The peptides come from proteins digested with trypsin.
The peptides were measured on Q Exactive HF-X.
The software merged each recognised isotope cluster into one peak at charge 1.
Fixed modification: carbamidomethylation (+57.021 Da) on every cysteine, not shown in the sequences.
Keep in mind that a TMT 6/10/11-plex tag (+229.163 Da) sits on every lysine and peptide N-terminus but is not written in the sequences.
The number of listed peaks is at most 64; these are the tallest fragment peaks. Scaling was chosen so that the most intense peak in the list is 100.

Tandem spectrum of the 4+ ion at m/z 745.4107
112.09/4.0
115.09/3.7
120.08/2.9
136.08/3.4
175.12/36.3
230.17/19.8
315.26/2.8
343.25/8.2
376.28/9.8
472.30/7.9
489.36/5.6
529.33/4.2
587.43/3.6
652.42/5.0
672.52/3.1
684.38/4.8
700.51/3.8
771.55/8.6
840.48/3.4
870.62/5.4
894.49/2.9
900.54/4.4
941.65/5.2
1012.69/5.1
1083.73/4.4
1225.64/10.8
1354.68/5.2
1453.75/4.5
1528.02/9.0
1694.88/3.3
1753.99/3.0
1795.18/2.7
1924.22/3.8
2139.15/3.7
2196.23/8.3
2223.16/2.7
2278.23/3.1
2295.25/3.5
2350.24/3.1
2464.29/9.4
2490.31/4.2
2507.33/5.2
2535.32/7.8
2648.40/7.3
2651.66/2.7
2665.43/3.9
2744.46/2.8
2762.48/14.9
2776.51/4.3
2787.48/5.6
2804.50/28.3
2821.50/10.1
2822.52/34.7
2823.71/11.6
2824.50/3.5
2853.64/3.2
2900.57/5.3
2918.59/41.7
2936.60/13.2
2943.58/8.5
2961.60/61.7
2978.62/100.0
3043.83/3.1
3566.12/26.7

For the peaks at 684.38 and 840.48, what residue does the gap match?
The separation is 156.10, consistent with arginine (R) at residue mass 156.10.

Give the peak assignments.
112.09 imm. R-NH3; 175.12 y1; 230.17 cleaved tag; 315.26 a1; 343.25 b1; 472.30 b2; 684.38 b4; 840.48 b5; 894.49 b6-NH3; 1225.64 b9; 1354.68 b10; 1453.75 b11; 1694.88 b13; 1753.99 y14; 2139.15 y18; 2278.23 y19-NH3; 2295.25 y19; 2464.29 b19; 2490.31 y21-NH3; 2507.33 y21; 2535.32 b20; 2648.40 b21; 2776.51 a22; 2787.48 b22-NH3; 2804.50 b22; 2978.62 p

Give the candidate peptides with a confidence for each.
* IEPDRAQADEVLQLREELEALRR | 99%